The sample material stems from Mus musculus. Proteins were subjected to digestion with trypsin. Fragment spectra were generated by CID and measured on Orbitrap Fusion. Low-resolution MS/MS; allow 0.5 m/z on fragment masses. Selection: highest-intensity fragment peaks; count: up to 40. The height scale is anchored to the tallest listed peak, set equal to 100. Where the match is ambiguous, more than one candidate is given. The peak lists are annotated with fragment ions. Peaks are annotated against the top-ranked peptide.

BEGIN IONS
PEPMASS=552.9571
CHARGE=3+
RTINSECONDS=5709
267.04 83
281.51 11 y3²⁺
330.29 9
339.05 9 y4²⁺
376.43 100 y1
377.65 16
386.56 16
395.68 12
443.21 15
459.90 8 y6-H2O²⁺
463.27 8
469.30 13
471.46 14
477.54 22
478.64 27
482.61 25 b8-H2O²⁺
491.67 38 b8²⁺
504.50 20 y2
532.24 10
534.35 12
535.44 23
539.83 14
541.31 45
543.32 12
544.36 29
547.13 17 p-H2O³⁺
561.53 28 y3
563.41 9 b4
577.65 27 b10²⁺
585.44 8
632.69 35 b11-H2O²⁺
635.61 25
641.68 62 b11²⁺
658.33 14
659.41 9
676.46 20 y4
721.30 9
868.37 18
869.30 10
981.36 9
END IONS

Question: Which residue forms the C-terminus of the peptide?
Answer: Lysine (K)

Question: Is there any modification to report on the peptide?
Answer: Yes, the peptide has a TMT 6/10/11-plex tag on K12.

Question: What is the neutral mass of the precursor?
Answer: It is 1655.849 Da, since (m/z − 1.00728) × 3 gives that value.

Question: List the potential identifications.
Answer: YHYVGTFLDGQK[TMT6plex] (99%)

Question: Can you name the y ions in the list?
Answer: y1, y2, y3 and y4.